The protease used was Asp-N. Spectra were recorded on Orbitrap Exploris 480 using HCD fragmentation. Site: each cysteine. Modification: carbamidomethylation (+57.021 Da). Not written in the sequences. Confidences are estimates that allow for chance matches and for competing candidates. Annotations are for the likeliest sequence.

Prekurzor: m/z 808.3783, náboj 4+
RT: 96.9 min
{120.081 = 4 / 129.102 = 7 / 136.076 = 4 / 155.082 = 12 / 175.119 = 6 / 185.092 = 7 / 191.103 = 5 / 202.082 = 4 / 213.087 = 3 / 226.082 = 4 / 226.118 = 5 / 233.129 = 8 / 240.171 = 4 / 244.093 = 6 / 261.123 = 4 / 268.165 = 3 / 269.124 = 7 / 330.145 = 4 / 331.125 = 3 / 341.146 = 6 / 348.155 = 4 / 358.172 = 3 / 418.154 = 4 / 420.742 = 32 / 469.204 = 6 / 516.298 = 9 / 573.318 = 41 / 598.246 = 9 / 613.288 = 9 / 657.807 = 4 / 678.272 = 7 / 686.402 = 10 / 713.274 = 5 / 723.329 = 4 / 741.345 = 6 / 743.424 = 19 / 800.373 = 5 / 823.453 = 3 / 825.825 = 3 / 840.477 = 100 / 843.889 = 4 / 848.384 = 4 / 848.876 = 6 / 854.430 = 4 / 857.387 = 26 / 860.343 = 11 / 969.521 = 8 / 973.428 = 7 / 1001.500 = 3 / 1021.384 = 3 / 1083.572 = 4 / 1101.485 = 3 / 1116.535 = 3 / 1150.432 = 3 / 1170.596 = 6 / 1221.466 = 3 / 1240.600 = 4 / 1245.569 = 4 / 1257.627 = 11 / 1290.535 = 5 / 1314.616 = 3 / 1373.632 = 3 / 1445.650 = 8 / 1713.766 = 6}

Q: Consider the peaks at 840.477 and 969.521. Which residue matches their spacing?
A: Subtraction gives 129.044, which matches the residue mass of glutamate (E) (129.043).

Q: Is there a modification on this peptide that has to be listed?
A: No modification to report.

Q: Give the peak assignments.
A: 840.477 y8, 573.318 y5, 420.742 y8^2+, 857.387 b15^2+, 743.424 y7, 155.082 int(PG), 1257.627 y12, 860.343 b7, 686.402 y6, 516.298 y4, 598.246 b5, 233.129 int(PY-28), 1445.650 b12, 969.521 y9, 269.124 int(PGN), 973.428 b8, 678.272 int(PYSSNE), 185.092 a2, 848.876 b15-17^2+, 175.119 y1, 469.204 b4, 244.093 int(NE), 1170.596 y11, 341.146 b3, 1713.766 b15, 800.373 b14^2+, 713.274 b6, 226.118 int(PQ), 120.081 imm. F, 202.082 int(SN), 330.145 int(PYS-18), 348.155 int(PYS), 136.076 imm. Y, 1240.600 y12-17, 226.082 int(NE-18), 723.329 b12^2+, 1083.572 y10, 657.807 b11^2+, 261.123 int(PY), 418.154 int(SSNE), 848.384 b15-18^2+, 268.165 int(PGI), 1101.485 b9, 213.087 b2, 823.453 y8-17, 331.125 int(SNE), 1314.616 b11

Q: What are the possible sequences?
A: DPQQEDFLQGRMPGNPYSSNEPGIGPLMR (98%)

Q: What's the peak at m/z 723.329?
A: The m/z 723.329 peak is b12^2+, meaning the first 12 residues (DPQQEDFLQGRM), charge 2+.

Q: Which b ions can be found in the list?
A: b2, b3, b4, b5, b6, b7, b8, b9, b11, b12, b14 and b15.